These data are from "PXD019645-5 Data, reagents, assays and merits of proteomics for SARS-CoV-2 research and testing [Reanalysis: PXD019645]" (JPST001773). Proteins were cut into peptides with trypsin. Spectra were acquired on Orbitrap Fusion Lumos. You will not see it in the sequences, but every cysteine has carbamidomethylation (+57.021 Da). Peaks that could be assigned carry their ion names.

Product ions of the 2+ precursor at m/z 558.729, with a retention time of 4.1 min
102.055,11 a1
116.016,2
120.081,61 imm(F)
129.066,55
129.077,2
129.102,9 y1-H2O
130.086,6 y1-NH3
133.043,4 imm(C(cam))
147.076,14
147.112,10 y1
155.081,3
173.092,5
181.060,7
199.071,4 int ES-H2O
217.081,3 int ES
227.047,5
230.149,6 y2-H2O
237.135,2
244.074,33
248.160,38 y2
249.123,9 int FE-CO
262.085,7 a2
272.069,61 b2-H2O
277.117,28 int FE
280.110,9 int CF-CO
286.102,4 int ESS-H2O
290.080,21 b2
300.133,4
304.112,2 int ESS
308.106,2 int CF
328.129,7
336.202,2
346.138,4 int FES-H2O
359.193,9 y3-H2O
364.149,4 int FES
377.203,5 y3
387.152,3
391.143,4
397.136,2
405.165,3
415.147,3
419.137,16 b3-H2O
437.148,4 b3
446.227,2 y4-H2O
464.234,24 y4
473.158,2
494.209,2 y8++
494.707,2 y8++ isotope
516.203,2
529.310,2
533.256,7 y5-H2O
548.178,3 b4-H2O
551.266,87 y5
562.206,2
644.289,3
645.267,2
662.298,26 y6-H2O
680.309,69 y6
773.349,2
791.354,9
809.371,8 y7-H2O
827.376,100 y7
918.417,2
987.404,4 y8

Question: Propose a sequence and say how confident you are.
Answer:
#1 ECFESSETK: 0.99

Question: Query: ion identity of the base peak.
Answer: The signal at m/z 827.376 is annotated y7: the last 7 residues (FESSETK), charge 1+.